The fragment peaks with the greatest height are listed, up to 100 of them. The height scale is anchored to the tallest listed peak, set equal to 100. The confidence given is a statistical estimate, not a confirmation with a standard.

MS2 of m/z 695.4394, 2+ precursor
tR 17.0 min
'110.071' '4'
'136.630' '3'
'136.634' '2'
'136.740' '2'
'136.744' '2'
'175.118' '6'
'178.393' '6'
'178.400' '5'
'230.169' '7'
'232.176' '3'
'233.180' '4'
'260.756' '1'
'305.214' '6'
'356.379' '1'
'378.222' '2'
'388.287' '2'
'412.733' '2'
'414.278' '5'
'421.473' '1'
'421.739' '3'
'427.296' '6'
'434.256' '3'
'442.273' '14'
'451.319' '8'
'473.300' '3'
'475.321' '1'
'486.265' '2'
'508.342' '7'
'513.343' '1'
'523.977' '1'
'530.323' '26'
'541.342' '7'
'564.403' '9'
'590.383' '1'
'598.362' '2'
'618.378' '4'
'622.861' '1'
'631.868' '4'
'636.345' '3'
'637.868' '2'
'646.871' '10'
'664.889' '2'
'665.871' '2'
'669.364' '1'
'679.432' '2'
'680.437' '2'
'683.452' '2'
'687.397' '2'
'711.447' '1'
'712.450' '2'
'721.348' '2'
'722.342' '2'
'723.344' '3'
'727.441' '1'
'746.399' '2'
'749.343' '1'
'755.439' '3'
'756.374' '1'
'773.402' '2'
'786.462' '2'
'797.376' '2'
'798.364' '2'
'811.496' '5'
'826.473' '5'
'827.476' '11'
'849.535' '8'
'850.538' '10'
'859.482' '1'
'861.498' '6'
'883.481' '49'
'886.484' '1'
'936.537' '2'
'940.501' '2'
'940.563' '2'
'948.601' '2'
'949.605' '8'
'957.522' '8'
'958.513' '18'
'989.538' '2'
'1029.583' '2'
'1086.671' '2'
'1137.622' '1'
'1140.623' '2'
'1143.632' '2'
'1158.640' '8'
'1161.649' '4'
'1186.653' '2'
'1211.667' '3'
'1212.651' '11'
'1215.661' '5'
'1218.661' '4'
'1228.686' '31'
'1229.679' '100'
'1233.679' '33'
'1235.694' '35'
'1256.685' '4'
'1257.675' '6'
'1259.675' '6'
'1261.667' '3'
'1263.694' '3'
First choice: (tmtpro)-HVGLDIK(tmtpro) (90%)
Molecular formula: C51[13C]14H110N12[15N]4O16; Calculated mass: 1388.8637 Da; Precursor mass error: +0.4 ppm; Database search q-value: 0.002; Protein: Isocitrate dehydrogenase [NAD] subunit 1, mitochondrial (IDH1, P28834); Protein positions: 286-292; Organism: Saccharomyces cerevisiae; Observed mass: 1388.864 Da; Residues whose order the peaks leave open: none
Fragment ions: 110.071 imm H | 305.214 tag ion | 414.278 a1+ | 442.273 b1+ | 451.319 y1+ | 513.343 a2+ | 541.342 b2+ | 564.403 y2+ | 598.362 b3+ | 679.432 y3+ | 683.452 a4+ | 711.447 b4+ | 826.473 b5+ | 849.535 y5+ | 948.601 y6+

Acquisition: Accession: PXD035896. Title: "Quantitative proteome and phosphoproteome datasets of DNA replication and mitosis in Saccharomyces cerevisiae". Sample from Saccharomyces cerevisiae. Sample conditions: strain: W303; material: cells; genotype: wild type; medium: YEPD (yeast extract, peptone, glucose); method: TMT isobaric labelling. The peptides come from proteins digested with trypsin. Acquired with HCD fragmentation.